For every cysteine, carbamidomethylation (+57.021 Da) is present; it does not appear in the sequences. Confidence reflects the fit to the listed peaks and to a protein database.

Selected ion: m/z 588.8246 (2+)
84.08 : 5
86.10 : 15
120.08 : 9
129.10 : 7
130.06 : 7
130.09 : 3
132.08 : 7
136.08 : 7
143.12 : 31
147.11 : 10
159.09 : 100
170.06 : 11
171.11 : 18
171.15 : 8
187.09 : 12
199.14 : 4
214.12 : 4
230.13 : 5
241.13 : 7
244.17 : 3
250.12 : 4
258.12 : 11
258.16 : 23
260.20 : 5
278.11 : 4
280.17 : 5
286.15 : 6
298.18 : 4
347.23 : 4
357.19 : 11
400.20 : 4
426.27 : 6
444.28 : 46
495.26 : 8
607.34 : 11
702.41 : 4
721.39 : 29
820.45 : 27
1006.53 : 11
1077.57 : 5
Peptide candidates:
1. VAWVNYPSLK [99%]
Elemental formula: C57H85N13O14
Calculated monoisotopic mass: 1175.6339 Da
Precursor mass error: +0.6 ppm
Explained intensity: 85%
Bond coverage: 9 of 9
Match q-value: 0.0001
Species: Acetivibrio thermocellus
Precursor neutral mass: 1175.635 Da
Assigned peaks:
- 159.09: imm(W)
- 444.28: y4
- 143.12: a2
- 721.39: y6
- 820.45: y7
- 258.16: internal WV-CO
- 171.11: b2
- 86.10: imm(L/I)
- 357.19: b3
- 258.12: internal AW
- 607.34: y5
- 1006.53: y8
- 147.11: y1
- 495.26: y8-NH3²⁺
- 136.08: imm(Y)
- 129.10: y1-H2O
- 286.15: internal WV
- 426.27: y4-H2O
- 1077.57: y9
- 84.08: imm(K-NH3)
- 260.20: y2
- 230.13: internal AW-CO
- 280.17: internal PSL-H2O
- 214.12: internal VN
- 347.23: y3
- 400.20: internal WVN
- 278.11: internal NY
- 250.12: internal NY-CO
- 298.18: internal PSL
- 130.09: y1-NH3

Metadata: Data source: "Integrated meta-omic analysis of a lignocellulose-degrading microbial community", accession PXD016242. The sample: organism: SEM1b microbial consortium (Ruminiclostridium thermocellum, Coprothermobacter proteolyticus, Methanothermobacter thermautotrophicus and others); material: cells from culture; medium: spruce cellulose medium; time: 18 h. Digestion of the proteins employed trypsin. Fragment spectra were generated by HCD and measured on Q Exactive.